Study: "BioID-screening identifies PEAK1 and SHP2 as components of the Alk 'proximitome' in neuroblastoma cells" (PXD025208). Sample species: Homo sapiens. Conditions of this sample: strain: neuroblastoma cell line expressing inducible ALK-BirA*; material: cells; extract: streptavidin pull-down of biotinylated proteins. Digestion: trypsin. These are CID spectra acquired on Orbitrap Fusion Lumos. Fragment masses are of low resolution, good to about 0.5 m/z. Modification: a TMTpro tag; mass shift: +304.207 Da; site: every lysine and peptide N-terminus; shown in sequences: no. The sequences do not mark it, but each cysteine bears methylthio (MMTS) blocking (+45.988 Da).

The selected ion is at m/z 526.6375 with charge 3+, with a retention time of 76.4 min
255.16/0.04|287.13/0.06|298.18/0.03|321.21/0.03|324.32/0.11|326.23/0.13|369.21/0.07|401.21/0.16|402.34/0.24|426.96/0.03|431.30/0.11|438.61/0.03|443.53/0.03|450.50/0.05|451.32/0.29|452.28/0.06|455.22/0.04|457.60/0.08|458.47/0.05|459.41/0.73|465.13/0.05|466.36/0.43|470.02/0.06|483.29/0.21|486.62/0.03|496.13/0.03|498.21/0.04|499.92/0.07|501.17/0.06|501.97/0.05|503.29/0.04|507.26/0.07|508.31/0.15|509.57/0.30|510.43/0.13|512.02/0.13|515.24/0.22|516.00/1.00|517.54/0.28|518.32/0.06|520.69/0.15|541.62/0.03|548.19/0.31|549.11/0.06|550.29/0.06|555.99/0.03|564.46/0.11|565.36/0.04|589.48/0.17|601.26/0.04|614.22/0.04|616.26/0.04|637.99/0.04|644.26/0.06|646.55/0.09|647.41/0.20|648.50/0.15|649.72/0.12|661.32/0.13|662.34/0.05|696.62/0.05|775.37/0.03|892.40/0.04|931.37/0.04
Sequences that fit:
* LEVERVEMIR (prob. 55%)
* another sequence or form (prob. 45%)
Ions assigned:
m/z 548.19: y4
m/z 647.41: y5
m/z 324.32: y5++
m/z 646.55: b3
m/z 775.37: b4
m/z 466.36: b5++
m/z 516.00: b6++
m/z 401.21: y3-H2O
m/z 402.34: y6++ or y3-NH3
m/z 520.69: precursor-H2O+++
m/z 549.11: y4 iso1